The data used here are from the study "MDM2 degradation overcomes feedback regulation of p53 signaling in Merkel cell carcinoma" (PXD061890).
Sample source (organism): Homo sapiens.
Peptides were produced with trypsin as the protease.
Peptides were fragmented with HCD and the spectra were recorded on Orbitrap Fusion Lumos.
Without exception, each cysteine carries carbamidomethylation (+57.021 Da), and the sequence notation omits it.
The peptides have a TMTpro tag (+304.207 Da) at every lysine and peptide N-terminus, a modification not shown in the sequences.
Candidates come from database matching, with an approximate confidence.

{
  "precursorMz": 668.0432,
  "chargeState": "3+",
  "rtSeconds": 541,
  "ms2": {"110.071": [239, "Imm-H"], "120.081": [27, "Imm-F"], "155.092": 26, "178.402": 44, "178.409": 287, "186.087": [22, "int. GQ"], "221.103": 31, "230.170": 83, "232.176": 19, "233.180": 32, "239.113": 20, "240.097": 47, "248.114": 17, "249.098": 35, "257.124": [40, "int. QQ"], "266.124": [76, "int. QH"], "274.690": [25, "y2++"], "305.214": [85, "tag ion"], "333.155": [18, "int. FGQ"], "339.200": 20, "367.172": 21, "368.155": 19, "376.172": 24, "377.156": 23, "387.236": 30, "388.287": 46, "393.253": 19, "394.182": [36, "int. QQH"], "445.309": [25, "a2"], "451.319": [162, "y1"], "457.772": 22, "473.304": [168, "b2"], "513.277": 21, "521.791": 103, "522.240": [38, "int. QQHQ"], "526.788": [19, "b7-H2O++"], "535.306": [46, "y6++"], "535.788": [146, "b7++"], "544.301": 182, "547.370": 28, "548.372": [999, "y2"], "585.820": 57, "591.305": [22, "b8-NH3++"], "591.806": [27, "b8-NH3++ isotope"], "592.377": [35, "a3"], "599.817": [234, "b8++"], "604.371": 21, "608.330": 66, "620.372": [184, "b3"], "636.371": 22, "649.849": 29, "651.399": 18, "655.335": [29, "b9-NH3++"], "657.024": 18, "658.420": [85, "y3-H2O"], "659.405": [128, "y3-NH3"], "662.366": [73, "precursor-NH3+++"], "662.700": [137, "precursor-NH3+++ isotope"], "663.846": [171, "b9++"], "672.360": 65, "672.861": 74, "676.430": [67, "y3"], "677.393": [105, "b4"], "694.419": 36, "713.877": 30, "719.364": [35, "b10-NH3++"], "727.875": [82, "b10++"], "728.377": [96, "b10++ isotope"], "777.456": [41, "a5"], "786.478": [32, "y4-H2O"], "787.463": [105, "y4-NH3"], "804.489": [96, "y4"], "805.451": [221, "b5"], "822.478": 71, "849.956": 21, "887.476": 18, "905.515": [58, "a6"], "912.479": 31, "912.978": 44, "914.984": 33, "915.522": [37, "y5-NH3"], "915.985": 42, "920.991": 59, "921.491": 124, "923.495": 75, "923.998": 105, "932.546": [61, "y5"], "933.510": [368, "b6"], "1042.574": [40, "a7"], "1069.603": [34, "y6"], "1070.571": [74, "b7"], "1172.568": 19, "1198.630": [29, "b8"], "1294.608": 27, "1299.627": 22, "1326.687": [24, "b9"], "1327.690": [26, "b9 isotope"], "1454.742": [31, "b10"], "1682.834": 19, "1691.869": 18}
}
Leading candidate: PAFGQQHQQQPK
Confidence: 99%
Next best: none found
Modified residues: only the fixed ones
Chemical formula: C77[13C]14H142N22[15N]4O24
Theoretical neutral mass: 2001.1041 Da
Cleavages seen: 10 of 11
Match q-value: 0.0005
From protein: YLP motif-containing protein 1 (YLPM1, P49750)